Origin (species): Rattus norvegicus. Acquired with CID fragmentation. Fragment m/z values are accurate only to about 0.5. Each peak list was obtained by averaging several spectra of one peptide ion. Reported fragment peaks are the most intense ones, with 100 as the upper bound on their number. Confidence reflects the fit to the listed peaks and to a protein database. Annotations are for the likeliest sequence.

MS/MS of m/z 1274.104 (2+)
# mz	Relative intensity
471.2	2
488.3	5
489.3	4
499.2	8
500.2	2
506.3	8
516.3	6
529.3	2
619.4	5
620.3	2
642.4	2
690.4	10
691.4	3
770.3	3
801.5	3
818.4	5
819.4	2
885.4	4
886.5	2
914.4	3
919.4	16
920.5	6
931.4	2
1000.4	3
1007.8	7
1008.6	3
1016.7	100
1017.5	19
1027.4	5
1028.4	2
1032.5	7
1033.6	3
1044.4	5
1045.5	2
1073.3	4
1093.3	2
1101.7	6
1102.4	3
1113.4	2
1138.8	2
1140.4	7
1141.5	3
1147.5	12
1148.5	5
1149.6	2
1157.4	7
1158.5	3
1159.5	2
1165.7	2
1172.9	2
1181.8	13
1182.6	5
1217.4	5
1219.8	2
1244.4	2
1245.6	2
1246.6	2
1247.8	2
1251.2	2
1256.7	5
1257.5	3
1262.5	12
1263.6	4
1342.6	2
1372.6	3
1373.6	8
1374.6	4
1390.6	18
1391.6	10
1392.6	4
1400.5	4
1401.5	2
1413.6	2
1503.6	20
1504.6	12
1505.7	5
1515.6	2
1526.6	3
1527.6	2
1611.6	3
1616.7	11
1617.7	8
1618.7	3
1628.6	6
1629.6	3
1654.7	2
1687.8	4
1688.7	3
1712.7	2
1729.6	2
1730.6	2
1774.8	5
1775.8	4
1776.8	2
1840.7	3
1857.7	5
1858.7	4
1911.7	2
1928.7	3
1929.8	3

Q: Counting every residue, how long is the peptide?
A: It contains 23 residues.

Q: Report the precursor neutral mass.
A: The expression (m/z − 1.00728) × 2 evaluates to 2546.193 Da.

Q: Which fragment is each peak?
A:
  506.3 y4
  619.4 y5 +I
  690.4 y6 +A
  818.4 y7 +Q
  919.4 y8 +T
  1032.5 y9 +I
  1147.5 y10 +D
  1262.5 y11 +D
  1390.6 y12 +Q
  1503.6 y13 +L
  1616.7 y14 +L
  1687.8 y15 +A
  1774.8 y16 +S
  1016.7 y18++ +PC[+57.0215]
  1181.8 y21++ +C[+57.0215]GI
  516.3 b5
  931.4 b9
  1044.4 b10 +L
  1157.4 b11 +L
  1400.5 b13 +QD
  1515.6 b14 +D
  1628.6 b15 +I
  1729.6 b16 +T
  1857.7 b17 +Q
  1928.7 b18 +A
  1373.6 y12-NH3
  499.2 b5-NH3
  914.4 b9-NH3
  1027.4 b10-NH3
  1140.4 b11-NH3
  1611.6 b15-NH3
  1712.7 b16-NH3
  1840.7 b17-NH3
  1911.7 b18-NH3
  500.2 b5-NH3 isotope
  620.3 y5 isotope
  691.4 y6 isotope
  819.4 y7 isotope
  920.5 y8 isotope
  1028.4 b10-NH3 isotope
  1033.6 y9 isotope
  1045.5 b10 isotope
  1141.5 b11-NH3 isotope
  1148.5 y10 isotope
  1158.5 b11 isotope
  1263.6 y11 isotope
  1374.6 y12-NH3 isotope
  1391.6 y12 isotope
  1401.5 b13 isotope
  1504.6 y13 isotope
  1617.7 y14 isotope
  1629.6 b15 isotope
  1688.7 y15 isotope
  1730.6 b16 isotope
  1775.8 y16 isotope
  1858.7 b17 isotope
  1929.8 b18 isotope

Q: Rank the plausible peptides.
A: NAC[+57.0215]GIPC[+57.0215]SALLQDDITQAIQC[+57.0215]AK [very high]